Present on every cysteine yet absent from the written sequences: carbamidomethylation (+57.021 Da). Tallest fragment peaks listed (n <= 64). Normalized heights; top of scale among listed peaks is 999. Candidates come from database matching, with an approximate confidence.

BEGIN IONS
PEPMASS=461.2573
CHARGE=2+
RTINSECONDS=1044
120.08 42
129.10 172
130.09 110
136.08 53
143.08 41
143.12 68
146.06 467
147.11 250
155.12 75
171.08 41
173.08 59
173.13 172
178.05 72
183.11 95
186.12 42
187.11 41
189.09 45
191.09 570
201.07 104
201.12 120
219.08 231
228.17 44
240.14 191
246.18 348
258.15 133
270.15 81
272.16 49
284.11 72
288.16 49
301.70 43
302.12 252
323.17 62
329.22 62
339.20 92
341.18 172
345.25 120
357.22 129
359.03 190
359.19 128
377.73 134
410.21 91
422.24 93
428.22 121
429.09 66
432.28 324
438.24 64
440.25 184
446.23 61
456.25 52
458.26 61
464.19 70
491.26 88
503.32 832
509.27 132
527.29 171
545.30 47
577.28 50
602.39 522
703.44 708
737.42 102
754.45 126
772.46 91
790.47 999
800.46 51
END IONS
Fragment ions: 129.10 = y1-H2O, 130.09 = y1-NH3, 147.11 = y1, 171.08 = int ST-H2O, 173.13 = int TV-CO, 183.11 = int TV-H2O, 187.11 = int SV, 189.09 = int ST, 191.09 = a2, 201.07 = b2-H2O, 201.12 = int TV, 219.08 = b2, 228.17 = y2-H2O, 240.14 = int VAS-H2O, 246.18 = y2, 258.15 = int VAS, 270.15 = int STV-H2O, 272.16 = int TVA, 288.16 = int STV, 301.70 = y6 2+, 302.12 = b3-H2O, 345.25 = y3, 357.22 = int VASV, 359.19 = int STVA, 432.28 = y4, 503.32 = y5, 602.39 = y6, 703.44 = y7, 772.46 = y8-H2O, 790.47 = y8
Assignment: MSTVASVVK [99%]
Mods: none; Precursor mass error: -0.1 ppm; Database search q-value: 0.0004; Protein: ATP synthase subunit alpha (atpA, Q1Q3H2); Measured neutral mass: 920.500 Da; Order not fixed by the main ion series: none

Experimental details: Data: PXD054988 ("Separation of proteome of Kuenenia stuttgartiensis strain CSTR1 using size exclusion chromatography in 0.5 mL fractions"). The sample was taken from Candidatus Kuenenia stuttgartensis. Proteolysis was carried out with trypsin. Which instrument and fragmentation? Orbitrap Fusion and HCD.